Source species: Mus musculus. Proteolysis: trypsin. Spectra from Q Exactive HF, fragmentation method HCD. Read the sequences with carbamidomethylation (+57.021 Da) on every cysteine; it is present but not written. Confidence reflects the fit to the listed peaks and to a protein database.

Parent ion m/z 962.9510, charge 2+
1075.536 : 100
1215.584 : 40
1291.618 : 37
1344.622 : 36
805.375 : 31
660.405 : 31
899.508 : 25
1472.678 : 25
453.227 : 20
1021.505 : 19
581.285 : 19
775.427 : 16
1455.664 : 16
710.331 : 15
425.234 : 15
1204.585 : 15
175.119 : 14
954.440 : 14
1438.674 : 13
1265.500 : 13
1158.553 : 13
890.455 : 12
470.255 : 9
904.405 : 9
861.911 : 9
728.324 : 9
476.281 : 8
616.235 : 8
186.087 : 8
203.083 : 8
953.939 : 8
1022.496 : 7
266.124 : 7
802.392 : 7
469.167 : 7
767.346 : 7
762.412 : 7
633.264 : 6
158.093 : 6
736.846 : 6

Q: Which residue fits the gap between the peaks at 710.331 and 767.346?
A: Difference 57.015, in line with glycine (G) (residue mass 57.021).

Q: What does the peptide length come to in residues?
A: Length: 17 residues.

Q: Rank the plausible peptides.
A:
1) AMLHQEGHMDDALSLTR (prob. 0.99)

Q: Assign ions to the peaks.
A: y11 1215.584; y12 1344.622; y14++ 805.375; y6 660.405; y13 1472.678; b4 453.227; y9 1021.505; b5 581.285; y7 775.427; y13-NH3 1455.664; b6 710.331; a4 425.234; y1 175.119; p-NH3++ 954.440; b11 1265.500; y10 1158.553; y8 890.455; b8 904.405; y15++ 861.911; y13-NH3++ 728.324; y4 476.281; b2 203.083; p-H2O++ 953.939; HQ internal 266.124; b7 767.346; b11++ 633.264; y1-NH3 158.093; y13++ 736.846
Likely co-fragmented peptide: NAADNFSEPSESSGAITAR (2+, m/z 962.44): b2 186.087; y8 762.412; y11 1075.536; y12 1204.585; y13 1291.618; y14 1438.674